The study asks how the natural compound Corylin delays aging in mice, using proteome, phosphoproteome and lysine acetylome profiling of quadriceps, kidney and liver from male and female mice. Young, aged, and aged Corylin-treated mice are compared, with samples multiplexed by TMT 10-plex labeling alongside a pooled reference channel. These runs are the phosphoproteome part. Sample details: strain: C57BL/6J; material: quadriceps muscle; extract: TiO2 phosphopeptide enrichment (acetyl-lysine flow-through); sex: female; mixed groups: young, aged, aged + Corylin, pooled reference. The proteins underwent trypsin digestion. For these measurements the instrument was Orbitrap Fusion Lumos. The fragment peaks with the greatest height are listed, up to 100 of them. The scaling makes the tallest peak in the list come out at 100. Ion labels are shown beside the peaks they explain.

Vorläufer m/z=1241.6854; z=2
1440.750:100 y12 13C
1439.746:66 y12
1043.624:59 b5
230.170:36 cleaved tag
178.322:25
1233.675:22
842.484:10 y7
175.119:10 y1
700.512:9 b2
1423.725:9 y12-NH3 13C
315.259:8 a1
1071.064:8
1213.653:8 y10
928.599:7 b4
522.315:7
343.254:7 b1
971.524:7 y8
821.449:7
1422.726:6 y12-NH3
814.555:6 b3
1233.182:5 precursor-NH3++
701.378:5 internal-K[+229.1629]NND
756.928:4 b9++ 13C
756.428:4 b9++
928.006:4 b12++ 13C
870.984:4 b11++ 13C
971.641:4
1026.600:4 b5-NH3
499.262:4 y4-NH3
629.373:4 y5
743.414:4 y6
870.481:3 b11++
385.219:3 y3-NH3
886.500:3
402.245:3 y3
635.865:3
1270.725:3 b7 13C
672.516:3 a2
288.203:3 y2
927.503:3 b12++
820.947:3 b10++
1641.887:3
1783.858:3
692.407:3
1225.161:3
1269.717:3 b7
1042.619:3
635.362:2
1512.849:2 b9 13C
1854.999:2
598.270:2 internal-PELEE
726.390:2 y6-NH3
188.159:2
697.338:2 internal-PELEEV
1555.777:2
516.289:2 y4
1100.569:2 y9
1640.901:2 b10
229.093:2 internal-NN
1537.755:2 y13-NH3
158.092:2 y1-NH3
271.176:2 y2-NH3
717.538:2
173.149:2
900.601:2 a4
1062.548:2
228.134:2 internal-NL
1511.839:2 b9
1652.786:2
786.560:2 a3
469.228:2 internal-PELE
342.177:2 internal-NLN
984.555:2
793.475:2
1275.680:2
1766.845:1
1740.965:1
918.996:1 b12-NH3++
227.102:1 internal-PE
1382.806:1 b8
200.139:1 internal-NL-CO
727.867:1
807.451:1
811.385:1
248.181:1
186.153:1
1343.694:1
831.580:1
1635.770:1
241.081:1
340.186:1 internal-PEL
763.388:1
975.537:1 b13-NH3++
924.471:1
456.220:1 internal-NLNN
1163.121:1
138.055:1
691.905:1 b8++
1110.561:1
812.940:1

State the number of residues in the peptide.
A total of 17 residues.

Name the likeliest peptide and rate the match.
  [+229.1629]-IK[+229.1629]NNDPELEEVNLNNIR - confident, 99%

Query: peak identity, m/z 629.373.
The ion at m/z 629.373 is y5, corresponding to the last 5 residues (LNNIR), charge 1+.